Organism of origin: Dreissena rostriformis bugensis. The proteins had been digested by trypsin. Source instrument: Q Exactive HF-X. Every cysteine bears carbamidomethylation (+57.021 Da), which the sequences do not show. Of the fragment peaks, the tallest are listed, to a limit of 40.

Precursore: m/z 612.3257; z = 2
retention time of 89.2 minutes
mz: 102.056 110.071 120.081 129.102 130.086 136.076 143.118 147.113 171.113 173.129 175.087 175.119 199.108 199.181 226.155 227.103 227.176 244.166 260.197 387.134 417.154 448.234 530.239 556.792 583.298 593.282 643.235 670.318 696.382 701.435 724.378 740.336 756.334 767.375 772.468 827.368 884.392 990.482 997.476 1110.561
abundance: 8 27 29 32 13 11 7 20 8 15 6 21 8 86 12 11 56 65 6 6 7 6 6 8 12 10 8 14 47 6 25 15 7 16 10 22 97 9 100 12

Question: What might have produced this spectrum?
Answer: ILLGSEYCIR, probability 99%

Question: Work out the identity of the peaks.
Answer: imm(E) 102.056, imm(Y) 136.076, internal LG-CO 143.118, internal LG 171.113, y(1) 175.119, a(2) 199.181, b(2) 227.176, y(3) 448.234, y(4)-H2O 593.282, y(5) 740.336, y(6) 827.368, y(7) 884.392, y(8) 997.476, y(9) 1110.561

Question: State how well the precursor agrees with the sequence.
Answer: Compared with the calculated m/z (612.3263), the error amounts to -0.9 ppm.

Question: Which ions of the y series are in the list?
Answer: y1, y3, y5, y6, y7, y8 and y9.